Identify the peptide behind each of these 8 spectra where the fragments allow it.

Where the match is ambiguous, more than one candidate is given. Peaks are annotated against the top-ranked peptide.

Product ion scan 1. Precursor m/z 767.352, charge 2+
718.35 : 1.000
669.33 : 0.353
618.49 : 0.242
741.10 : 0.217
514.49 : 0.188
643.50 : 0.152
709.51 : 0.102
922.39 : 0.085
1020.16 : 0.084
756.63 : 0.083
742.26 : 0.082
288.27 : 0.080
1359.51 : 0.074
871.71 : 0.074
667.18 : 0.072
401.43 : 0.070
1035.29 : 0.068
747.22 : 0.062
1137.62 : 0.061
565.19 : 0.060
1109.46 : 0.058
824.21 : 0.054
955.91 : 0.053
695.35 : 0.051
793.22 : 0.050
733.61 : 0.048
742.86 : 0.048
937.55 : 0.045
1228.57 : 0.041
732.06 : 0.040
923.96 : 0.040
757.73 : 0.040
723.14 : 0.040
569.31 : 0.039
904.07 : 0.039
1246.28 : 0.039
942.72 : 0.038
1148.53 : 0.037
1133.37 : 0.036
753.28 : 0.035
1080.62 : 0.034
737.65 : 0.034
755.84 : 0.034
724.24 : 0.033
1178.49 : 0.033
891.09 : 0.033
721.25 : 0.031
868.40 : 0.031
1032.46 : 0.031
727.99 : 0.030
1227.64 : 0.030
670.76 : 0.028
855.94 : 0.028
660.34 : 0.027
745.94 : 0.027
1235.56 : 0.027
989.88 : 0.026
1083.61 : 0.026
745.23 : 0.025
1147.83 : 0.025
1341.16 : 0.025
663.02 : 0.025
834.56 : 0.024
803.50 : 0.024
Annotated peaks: 288.27 y2, 401.43 y3, 514.49 y4, 643.50 y5, 756.63 y6, 871.71 y7, 942.72 y8, 1020.16 b9, 1133.37 b10, 1235.56 y11-H3PO4, 618.49 y11-H3PO4++, 565.19 b6-H3PO4, 793.22 b8-H3PO4, 922.39 b9-H3PO4, 1148.53 b11-H3PO4, 1228.57 b11-H2O, 718.35 prec-H3PO4++, 757.73 y6 isotope
Proposed peptides:
1. SLGS(ph)S(ph)ADLELLLR | 0.95
Chemical formula: C59H106N16O27P2; Matched intensity: 50%; Measured neutral mass: 1532.689 Da

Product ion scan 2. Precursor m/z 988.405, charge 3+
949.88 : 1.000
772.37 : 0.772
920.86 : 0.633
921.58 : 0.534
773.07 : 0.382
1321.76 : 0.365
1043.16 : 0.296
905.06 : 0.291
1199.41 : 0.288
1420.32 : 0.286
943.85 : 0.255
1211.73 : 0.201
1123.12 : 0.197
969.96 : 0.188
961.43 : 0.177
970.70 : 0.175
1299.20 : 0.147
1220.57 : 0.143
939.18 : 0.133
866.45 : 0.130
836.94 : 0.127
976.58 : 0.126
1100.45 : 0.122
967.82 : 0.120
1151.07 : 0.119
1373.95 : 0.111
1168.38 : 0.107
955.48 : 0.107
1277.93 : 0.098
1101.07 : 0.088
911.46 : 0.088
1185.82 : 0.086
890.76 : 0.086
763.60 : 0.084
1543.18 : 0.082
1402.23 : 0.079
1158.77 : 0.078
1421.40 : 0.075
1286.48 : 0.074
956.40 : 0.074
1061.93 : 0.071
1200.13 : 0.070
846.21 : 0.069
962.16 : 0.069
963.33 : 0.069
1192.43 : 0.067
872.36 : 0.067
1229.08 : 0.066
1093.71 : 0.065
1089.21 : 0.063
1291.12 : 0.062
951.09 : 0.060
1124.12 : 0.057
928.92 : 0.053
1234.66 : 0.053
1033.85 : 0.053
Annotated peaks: 1089.21 y9, 772.37 y13++, 836.94 y14++, 920.86 y16++, 1043.16 y18++, 1100.45 y19++, 1151.07 y20++, 1234.66 y21++, 1277.93 y22++, 1321.76 y23++, 905.06 y24+++, 1123.12 b10, 1291.12 b12, 1420.32 b13, 1373.95 b24++, 1033.85 y18-H2O++, 1229.08 y22-H3PO4++, 928.92 b17-H2O++, 1061.93 b19-H2O++, 1124.12 b10 isotope, 1421.40 b13 isotope
Proposed peptides:
1. SYASSS(ph)TDEDPAEPEDLEHFEETVAK | 0.55
2. SYASS(ph)STDEDPAEPEDLEHFEETVAK | 0.20
3. SYAS(ph)SSTDEDPAEPEDLEHFEETVAK | 0.05
4. SYASSST(ph)DEDPAEPEDLEHFEETVAK | 0.05
The doubt is over which residue is modified.
Measured neutral mass: 2962.193 Da

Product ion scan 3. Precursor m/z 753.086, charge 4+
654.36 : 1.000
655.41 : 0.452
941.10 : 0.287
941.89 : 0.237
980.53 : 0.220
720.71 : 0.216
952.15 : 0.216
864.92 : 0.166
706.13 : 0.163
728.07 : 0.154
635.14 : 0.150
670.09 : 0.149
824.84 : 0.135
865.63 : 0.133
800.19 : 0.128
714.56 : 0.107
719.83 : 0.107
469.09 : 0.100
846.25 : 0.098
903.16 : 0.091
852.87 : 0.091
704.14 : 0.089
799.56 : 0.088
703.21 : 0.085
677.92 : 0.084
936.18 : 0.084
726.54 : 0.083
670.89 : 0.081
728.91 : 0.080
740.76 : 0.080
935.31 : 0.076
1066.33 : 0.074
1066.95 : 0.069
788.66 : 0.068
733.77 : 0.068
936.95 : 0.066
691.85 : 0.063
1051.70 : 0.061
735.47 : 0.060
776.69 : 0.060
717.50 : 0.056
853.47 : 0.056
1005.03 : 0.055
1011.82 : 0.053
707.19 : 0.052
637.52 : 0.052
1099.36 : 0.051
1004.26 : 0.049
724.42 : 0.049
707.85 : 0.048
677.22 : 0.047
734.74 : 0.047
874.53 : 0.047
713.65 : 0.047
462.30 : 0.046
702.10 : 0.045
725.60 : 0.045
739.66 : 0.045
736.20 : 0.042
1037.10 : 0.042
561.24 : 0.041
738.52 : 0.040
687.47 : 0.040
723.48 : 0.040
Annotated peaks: 952.15 y21++, 635.14 y21+++, 980.53 y22++, 1037.10 y23++, 654.36 y22+++ or y14-H3PO4++, 846.25 b19++ or y19++, 903.16 y21-H3PO4++ or y20++
Proposed peptides:
1. C(cam)LS(ph)PGSAPSLGPDGGGGGSGLRAS(ph)PGPGELGK | 0.60
2. C(cam)LSPGS(ph)APSLGPDGGGGGSGLRAS(ph)PGPGELGK | 0.10
3. C(cam)LS(ph)PGSAPSLGPDGGGGGS(ph)GLRASPGPGELGK | 0.10
The doubt is over which residue is modified.
Measured neutral mass: 3008.315 Da

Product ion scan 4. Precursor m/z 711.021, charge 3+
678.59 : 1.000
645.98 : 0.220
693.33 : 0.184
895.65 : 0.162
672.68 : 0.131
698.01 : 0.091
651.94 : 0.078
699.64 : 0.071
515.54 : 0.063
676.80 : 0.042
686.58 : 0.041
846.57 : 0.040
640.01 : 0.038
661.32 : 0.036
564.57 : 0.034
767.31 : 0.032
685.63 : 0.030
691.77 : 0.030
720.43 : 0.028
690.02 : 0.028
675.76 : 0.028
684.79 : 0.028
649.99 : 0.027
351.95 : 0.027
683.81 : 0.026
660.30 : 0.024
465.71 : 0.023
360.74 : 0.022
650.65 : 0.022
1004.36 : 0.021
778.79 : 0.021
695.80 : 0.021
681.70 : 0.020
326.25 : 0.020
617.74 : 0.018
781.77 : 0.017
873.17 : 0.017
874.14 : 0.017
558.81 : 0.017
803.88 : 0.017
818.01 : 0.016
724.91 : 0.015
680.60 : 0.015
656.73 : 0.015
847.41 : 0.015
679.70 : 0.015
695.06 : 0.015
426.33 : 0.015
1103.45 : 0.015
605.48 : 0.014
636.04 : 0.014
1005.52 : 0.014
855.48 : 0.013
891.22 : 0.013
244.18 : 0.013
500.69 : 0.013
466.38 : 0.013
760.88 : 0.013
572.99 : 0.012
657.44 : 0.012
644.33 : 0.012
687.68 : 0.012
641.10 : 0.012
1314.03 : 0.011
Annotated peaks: 1004.36 y10, 564.57 b9++, 691.77 y14-H3PO4++, 720.43 b6-H3PO4, 360.74 b6-H3PO4++, 465.71 b8-H3PO4++, 515.54 b9-H3PO4++, 675.76 b12-H3PO4++, 895.65 b17-H3PO4++, 678.59 prec-H3PO4+++
Proposed peptides:
1. LRRPKS(ph)PLVSYAASGGS(ph)PK | 0.95
Chemical formula: C87H149N27O31P2; Matched intensity: 45%; Measured neutral mass: 2130.041 Da

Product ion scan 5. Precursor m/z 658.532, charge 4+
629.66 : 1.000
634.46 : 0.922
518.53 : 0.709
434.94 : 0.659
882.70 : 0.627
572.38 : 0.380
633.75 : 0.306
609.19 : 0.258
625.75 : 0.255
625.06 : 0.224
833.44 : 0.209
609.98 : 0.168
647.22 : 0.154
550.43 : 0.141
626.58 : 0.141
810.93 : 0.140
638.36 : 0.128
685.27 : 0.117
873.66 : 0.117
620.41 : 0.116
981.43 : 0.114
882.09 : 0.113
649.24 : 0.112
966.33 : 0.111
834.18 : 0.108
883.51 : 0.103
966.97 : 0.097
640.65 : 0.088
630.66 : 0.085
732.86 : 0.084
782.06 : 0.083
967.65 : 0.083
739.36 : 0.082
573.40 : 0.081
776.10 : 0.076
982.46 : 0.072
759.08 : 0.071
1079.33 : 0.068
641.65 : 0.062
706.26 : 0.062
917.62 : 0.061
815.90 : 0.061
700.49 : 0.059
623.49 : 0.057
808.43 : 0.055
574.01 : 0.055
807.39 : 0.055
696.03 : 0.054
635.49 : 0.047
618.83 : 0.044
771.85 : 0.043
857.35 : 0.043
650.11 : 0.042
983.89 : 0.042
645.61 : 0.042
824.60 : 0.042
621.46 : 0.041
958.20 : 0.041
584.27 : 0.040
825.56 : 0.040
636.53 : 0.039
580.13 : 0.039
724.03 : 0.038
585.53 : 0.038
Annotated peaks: 572.38 y5, 700.49 y6, 434.94 y8++, 518.53 y14+++, 1079.33 b10, 550.43 b15+++, 882.70 b16++, 609.19 b6-H2O, 776.10 b15-H3PO4++, 833.44 b16-H3PO4++, 917.62 b18-H3PO4++, 981.43 b10-H3PO4 or b19-H3PO4++, 634.46 prec-H3PO4++++, 573.40 y5 isotope
Proposed peptides:
1. GGS(ph)SEELHDSPRDNSDPAKPGNER | 0.45
2. GGSS(ph)EELHDSPRDNSDPAKPGNER | 0.40
The doubt is over which residue is modified.
Measured neutral mass: 2630.099 Da

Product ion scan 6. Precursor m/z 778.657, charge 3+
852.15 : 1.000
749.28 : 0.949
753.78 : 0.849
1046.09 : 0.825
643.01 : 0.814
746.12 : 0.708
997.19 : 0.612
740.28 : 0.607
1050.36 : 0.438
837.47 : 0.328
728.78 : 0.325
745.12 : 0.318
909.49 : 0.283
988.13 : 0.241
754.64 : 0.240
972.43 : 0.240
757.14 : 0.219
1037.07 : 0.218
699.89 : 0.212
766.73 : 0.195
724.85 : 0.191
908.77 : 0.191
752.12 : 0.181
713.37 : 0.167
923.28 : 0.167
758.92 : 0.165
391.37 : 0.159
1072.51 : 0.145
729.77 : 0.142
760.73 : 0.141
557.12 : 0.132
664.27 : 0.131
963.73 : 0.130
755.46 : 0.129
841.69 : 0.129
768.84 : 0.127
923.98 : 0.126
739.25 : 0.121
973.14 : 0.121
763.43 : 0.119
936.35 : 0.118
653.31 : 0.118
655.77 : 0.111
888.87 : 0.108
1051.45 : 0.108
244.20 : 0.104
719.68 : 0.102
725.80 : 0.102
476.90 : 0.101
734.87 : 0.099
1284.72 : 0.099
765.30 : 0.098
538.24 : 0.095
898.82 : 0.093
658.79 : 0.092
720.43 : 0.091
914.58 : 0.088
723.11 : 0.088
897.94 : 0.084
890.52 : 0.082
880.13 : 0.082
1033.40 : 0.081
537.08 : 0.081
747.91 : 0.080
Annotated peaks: 244.20 y2, 538.24 y4, 653.31 y5, 909.49 y7, 1072.51 y8, 1284.72 y10, 643.01 y10++, 699.89 y11++, 936.35 b8, 1050.36 b9, 713.37 b12++, 841.69 b14++, 898.82 b15++, 972.43 b16++, 1046.09 b17++, 763.43 y6-H2O, 476.90 b9-H3PO4++, 664.27 b12-H3PO4++, 728.78 b13-H3PO4++, 923.28 b16-H3PO4++, 997.19 b17-H3PO4++, 1037.07 b17-H2O++, 391.37 y3 or y6++, 746.12 prec-H3PO4+++, 1051.45 b9 isotope
Proposed peptides:
1. GSHQMS(ph)LDNPDYQQDFFPK | 0.65
2. GS(ph)HQMSLDNPDYQQDFFPK | 0.35
The doubt is over which residue is modified.
Measured neutral mass: 2332.949 Da

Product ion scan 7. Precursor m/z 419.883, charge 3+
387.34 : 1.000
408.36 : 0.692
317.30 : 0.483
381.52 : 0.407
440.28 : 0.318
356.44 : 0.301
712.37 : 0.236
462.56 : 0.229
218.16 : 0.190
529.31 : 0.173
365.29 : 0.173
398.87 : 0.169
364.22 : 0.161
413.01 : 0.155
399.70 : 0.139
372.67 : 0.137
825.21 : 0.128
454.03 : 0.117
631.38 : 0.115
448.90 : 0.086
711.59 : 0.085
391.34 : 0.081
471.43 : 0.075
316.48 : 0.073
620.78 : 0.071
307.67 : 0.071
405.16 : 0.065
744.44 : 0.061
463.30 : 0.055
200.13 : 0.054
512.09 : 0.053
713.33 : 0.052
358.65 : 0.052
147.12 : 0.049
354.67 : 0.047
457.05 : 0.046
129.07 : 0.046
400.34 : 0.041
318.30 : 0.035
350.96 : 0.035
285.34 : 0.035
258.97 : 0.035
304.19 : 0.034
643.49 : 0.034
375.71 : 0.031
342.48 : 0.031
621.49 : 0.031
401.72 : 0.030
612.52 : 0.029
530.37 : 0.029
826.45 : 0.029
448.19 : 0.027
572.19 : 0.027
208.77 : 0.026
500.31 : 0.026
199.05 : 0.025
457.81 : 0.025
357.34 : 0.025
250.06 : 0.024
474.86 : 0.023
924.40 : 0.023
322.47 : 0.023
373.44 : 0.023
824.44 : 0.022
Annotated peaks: 147.12 y1, 218.16 y2, 317.30 y3, 529.31 y5, 643.49 y6, 285.34 b2, 365.29 b5++, 129.07 y1-H2O, 631.38 b5-H3PO4, 316.48 b5-H3PO4++, 356.44 b5-H2O++, 744.44 b6-H3PO4, 372.67 b6-H3PO4++, 462.56 b7-H2O++ or b7-NH3++, 387.34 prec-H3PO4+++, 530.37 y5 isotope
Proposed peptides:
1. QRS(ph)YNLVVAK | 0.99
Chemical formula: C52H89N16O18P; Matched intensity: 43%; Measured neutral mass: 1256.627 Da

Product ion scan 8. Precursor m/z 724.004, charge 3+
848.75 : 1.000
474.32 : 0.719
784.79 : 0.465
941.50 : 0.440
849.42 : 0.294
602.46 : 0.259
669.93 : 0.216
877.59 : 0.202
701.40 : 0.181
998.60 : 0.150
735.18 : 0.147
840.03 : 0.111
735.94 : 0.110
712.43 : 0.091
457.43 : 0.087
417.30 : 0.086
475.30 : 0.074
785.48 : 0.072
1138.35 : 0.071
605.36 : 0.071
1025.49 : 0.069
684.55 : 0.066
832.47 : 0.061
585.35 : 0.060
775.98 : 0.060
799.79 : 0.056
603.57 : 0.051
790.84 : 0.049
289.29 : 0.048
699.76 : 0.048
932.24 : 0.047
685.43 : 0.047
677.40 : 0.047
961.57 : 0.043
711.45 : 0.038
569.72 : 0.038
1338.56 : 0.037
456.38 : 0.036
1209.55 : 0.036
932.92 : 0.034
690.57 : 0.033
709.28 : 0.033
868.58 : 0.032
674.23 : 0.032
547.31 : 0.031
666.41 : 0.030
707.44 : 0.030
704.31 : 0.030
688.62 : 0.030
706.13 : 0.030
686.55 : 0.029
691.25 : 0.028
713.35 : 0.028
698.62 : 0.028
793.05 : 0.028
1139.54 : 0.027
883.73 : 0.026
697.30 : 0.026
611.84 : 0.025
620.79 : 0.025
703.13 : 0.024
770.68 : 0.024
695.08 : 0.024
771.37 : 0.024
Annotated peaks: 289.29 y2, 417.30 y3, 474.32 y4, 602.46 y5, 701.40 y6, 832.47 y7, 961.57 y8, 1025.49 b8, 569.72 b9++, 1209.55 b10, 605.36 b10++, 1338.56 b11, 669.93 b11++, 735.18 b12++, 784.79 b13++, 848.75 b14++, 877.59 b15++, 941.50 b16++, 998.60 b17++, 585.35 y5-NH3, 840.03 b14-H2O++, 475.30 y4 isotope, 603.57 y5 isotope
Proposed peptides:
1. TRTS(ph)QEELLAEMVQGQNR | 0.55
2. TRT(ph)SQEELLAEMVQGQNR | 0.20
3. T(ph)RTSQEELLAEMVQGQNR | 0.20
The doubt is over which residue is modified.
Measured neutral mass: 2168.990 Da

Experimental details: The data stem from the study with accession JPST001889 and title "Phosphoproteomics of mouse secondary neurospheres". Source species: Mus musculus. Protein cleavage by trypsin. The instrument in this experiment was LTQ Orbitrap. MS2 resolution: low (0.5 m/z tolerance).